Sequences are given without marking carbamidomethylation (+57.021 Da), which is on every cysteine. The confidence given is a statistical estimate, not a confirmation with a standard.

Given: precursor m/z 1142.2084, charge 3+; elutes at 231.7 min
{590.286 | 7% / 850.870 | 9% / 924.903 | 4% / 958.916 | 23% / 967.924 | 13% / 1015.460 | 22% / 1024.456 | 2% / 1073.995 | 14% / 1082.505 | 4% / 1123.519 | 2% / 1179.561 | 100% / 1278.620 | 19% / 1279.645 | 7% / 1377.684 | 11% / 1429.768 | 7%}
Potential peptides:
1. AYSMVSAPHDEHLDFFSIVVPGGEFTSELSR, 60%
2. something else, 40%
Ion assignments:
{590.286 | 7% y11(2+) / 850.870 | 9% b15(2+) / 924.903 | 4% ? / 958.916 | 23% b17-18(2+) / 967.924 | 13% b17(2+) / 1015.460 | 22% b18-18(2+) / 1024.456 | 2% b18(2+) / 1073.995 | 14% b19(2+) / 1082.505 | 4% y10 / 1123.519 | 2% b20(2+) / 1179.561 | 100% y11 / 1278.620 | 19% y12 / 1279.645 | 7% ? / 1377.684 | 11% y13 / 1429.768 | 7% ?}

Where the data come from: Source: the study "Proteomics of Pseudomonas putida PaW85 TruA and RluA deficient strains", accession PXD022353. The sample was prepared from Pseudomonas putida KT2440. Digestion protease: trypsin. The experiment used LTQ Orbitrap XL as its mass spectrometer.